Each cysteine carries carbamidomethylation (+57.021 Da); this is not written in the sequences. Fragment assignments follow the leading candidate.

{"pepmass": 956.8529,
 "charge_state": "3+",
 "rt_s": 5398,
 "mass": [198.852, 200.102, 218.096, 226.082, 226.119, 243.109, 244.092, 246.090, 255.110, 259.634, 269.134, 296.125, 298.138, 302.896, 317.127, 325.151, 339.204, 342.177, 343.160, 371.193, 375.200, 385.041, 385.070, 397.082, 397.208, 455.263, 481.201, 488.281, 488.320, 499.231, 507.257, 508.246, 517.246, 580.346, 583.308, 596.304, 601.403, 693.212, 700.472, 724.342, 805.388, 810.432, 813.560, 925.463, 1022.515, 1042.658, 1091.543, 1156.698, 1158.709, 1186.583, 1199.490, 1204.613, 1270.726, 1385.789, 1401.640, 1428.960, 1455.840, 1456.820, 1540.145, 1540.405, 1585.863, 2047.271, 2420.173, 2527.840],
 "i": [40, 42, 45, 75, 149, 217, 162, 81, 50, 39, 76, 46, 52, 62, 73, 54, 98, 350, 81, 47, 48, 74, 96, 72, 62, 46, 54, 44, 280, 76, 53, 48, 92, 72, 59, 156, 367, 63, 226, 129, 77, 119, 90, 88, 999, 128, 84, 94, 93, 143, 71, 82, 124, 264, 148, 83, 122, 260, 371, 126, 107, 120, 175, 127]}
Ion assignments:
* 488.320 = y4
* 601.403 = y5 +L
* 700.472 = y6 +V
* 813.560 = y7 +L
* 1042.658 = y9 +TQ
* 1156.698 = y10 +N
* 1270.726 = y11 +N
* 1455.840 = y13 +AN
* 243.109 = b2 +NQ
* 342.177 = b3 +V
* 455.263 = b4 +L
* 226.082 = b2-NH3
* 325.151 = b3-NH3
Interpretation: NQVLAQSGTAMLAQANNNTQLVLSLLR
Match confidence: 90%
Formula: C121H210N38O40S | Explained intensity: 27% | Cleavages seen: 11 of 26 | Measured neutral mass: 2867.537 Da

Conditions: Experimental condition: organism: Treponema phagedenis; material: cell pellet. Digestion: trypsin. Mass spectrometer: Q Exactive.